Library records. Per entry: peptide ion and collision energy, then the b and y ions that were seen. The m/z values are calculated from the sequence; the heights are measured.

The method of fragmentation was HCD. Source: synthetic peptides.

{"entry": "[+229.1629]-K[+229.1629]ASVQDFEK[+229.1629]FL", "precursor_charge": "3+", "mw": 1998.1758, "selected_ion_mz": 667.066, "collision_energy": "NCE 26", "ions": [[279.170, 30, "y2"], [294.218, 40, "b1++"], [329.736, 40, "b2++"], [373.252, 130, "b3++"], [422.786, 270, "b4++"], [486.816, 350, "b5++"], [544.329, 1000, "b6++"], [578.316, 10, "y7++"], [587.428, 40, "b1"], [617.863, 160, "b7++"], [636.428, 180, "y3"], [682.385, 280, "b8++"], [745.497, 20, "b3"], [765.471, 110, "y4"], [844.566, 40, "b4"], [861.014, 30, "b9++"], [912.539, 300, "y5"], [1027.566, 100, "y6"], [1087.651, 30, "b6"], [1155.625, 80, "y7"], [1254.693, 20, "y8"]]}

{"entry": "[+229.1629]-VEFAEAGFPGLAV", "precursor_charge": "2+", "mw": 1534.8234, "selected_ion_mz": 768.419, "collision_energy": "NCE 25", "ions": [[189.123, 30, "y2"], [302.207, 20, "y3"], [456.282, 700, "y5"], [603.350, 20, "y6"], [605.350, 10, "b3"], [660.372, 10, "y7"], [676.387, 20, "b4"], [805.429, 70, "b5"], [876.466, 90, "b6"], [933.488, 330, "b7"], [1080.556, 1000, "b8"], [1234.631, 100, "b10"], [1347.715, 20, "b11"]]}

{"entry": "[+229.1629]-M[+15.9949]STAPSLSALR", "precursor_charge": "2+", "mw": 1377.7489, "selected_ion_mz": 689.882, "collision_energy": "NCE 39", "ions": [[175.119, 1000, "y1"], [288.203, 70, "y2"], [359.240, 80, "y3"], [377.206, 140, "b1"], [446.272, 60, "y4"], [464.238, 40, "b2"], [559.356, 60, "y5"], [565.285, 70, "b3"], [646.388, 30, "y6"], [743.441, 390, "y7"], [814.478, 330, "y8"], [820.407, 80, "b6"], [915.526, 410, "y9"], [1002.558, 450, "y10"], [1020.523, 30, "b8"], [1091.560, 30, "b9"]]}

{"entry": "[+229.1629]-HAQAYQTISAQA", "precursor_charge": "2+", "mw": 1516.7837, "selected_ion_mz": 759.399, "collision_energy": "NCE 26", "ions": [[218.114, 500, "y2"], [289.151, 161, "y3"], [376.183, 194, "y4"], [464.746, 323, "b6++"], [515.269, 1000, "b7++"], [571.811, 274, "b8++"], [615.327, 516, "b9++"], [637.362, 194, "b4"], [650.846, 194, "b10++"], [800.425, 355, "b5"], [928.484, 226, "b6"], [1029.531, 339, "b7"], [1142.616, 419, "b8"], [1229.648, 242, "b9"], [1300.685, 274, "b10"]]}

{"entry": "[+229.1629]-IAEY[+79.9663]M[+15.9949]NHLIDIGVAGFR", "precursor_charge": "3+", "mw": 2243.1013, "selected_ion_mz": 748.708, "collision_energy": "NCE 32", "ions": [[175.119, 140, "y1"], [343.254, 170, "b1"], [379.209, 70, "y3"], [414.291, 60, "b2"], [450.246, 100, "y4"], [543.334, 120, "b3"], [549.314, 70, "y5"], [592.754, 930, "b7++"], [599.341, 150, "y11++"], [606.336, 450, "y6"], [649.296, 400, "b8++"], [656.362, 30, "y12++"], [705.838, 230, "b9++"], [719.420, 550, "y7"], [763.352, 420, "b10++"], [786.364, 80, "b4"], [819.894, 60, "b11++"], [834.447, 690, "y8"], [848.404, 60, "b12++"], [897.939, 40, "b13++"], [947.531, 1000, "y9"], [951.434, 70, "y16++"], [1047.442, 190, "b6"], [1060.615, 390, "y10"]]}

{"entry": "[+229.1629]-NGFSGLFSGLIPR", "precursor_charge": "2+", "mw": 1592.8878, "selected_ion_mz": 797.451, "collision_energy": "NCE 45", "ions": [[175.119, 700, "y1"], [272.172, 850, "y2"], [344.213, 470, "b1"], [385.256, 120, "y3"], [401.235, 420, "b2"], [548.303, 310, "b3"], [555.361, 100, "y5"], [635.335, 310, "b4"], [642.393, 80, "y6"], [692.357, 1000, "b5"], [789.462, 100, "y7"], [805.441, 790, "b6"], [902.546, 60, "y8"], [952.509, 170, "b7"], [959.567, 70, "y9"], [1039.541, 190, "b8"], [1046.599, 110, "y10"], [1096.562, 300, "b9"], [1250.689, 80, "y12"]]}